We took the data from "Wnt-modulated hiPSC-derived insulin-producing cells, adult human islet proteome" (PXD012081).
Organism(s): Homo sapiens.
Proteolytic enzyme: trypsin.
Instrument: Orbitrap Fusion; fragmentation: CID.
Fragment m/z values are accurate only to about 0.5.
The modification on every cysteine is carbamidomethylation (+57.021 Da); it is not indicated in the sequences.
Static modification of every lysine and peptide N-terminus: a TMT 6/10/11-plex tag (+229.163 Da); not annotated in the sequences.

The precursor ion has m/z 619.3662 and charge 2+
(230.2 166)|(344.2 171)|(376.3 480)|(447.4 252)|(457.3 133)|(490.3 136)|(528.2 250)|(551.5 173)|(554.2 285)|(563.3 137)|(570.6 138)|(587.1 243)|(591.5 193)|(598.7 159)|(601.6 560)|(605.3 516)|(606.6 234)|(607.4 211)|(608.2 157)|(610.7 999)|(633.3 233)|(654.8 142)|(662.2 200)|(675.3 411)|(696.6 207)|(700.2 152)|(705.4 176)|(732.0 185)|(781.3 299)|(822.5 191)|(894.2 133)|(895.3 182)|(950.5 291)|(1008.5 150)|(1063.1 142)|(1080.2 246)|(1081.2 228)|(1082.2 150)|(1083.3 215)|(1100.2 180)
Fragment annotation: 344.2 b1, 457.3 b2, 528.2 b3, 563.3 y4, 610.7 precursor-H2O++, 675.3 b4, 781.3 y6, 822.5 b5, 894.2 y7, 950.5 b6
Candidate sequences:
1) NLAFFQLR [almost certain, 99%]
Modifications: only the fixed ones
Formula: C56[13C]4H93N14[15N]O13
Theoretical neutral mass: 1236.7182 Da
Mass error: -0.3 ppm
Share of listed intensity explained: 31%
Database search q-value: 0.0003
Protein: Inhibitor of nuclear factor kappa-B kinase subunit beta (IKBKB, O14920)
Position in protein: 420-427
Measured neutral mass: 1236.718 Da